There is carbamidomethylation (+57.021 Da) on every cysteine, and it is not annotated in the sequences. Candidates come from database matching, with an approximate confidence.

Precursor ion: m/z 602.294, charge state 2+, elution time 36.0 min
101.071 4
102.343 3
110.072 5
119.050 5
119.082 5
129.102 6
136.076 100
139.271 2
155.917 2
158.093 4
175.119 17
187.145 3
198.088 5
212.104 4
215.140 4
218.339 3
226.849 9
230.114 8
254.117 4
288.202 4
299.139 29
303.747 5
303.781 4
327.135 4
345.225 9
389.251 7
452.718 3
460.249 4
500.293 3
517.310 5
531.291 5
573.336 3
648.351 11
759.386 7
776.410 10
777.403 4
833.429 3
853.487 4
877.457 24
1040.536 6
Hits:
#1 YYTQMQTIR | 99%
PTMs: none; Molecular formula: C53H82N14O16S; Monoisotopic mass: 1202.5754 Da; Explained intensity: 71%; Backbone bonds with an ion: 7 of 8; Observed mass: 1202.573 Da
Ions assigned: imm. Y (136.076); a2 (299.139); y7 (877.457); y1 (175.119); y5 (648.351); y6 (776.410); int. TQ (230.114); y6-17 (759.386); y3 (389.251); y4 (517.310); y2 (288.202); y1-17 (158.093); int. TI (215.140); imm. Q (101.071); b2 (327.135); int. TQ-18 (212.104); int. TI-28 (187.145)

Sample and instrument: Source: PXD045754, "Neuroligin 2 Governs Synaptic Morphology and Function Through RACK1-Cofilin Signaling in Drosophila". This sample is of Drosophila melanogaster origin. The sample: extract: affinity pull-down. Protein digestion was performed with trypsin. The fragmentation method was HCD, and the measurements were made on Q Exactive.